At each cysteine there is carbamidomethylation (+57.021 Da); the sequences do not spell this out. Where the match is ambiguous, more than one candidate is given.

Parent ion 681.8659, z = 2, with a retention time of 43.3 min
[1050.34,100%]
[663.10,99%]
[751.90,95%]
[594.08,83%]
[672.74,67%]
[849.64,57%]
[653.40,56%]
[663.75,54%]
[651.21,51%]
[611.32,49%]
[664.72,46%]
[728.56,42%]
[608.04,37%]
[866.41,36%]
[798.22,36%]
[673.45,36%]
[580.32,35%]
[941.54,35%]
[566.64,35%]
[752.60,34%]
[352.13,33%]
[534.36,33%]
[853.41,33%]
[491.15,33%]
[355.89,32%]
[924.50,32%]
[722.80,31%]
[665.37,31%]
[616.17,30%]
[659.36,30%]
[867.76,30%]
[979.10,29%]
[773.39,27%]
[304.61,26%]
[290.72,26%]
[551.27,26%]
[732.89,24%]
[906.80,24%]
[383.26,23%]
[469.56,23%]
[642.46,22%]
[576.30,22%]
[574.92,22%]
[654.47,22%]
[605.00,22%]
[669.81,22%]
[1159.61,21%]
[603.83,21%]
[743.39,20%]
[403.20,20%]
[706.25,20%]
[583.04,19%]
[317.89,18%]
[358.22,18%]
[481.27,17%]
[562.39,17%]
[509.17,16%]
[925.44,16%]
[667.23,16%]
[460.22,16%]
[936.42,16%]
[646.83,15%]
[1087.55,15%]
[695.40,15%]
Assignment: GAAIANLGCLFAGK
Confidence: 0.99
Formula: C60H99N17O17S | Calculated monoisotopic mass: 1361.7126 Da | Bond coverage: 6 of 13 | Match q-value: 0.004 | Protein: AMP-dependent synthetase and ligase (Amuc_1720, B2UMI2) | Position in protein: 246-259 | Stretches of unproven order: A2-I4, A5-L7, C9-L10, F11-A12, G13-K14
Assignments: y10 1050.34, prec-H2O++ 672.74, y13++ 653.40, b7 611.32, b10 941.54, y7 752.60, b12 1159.61, b6-NH3 481.27, y6 695.40

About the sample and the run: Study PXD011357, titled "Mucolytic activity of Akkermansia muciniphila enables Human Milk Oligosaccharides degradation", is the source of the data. The origin of the sample is Akkermansia muciniphila ATCC BAA-835. Sample conditions: strain: Muc T (ATCC BAA-835); material: cells; genotype: wild type; medium: basal medium with 0.5% purified mucin; time: 15 h. Protein digestion was performed with trypsin. Instrument: LTQ Orbitrap (fragmentation by CID). Expect fragment mass errors of up to 0.5 m/z.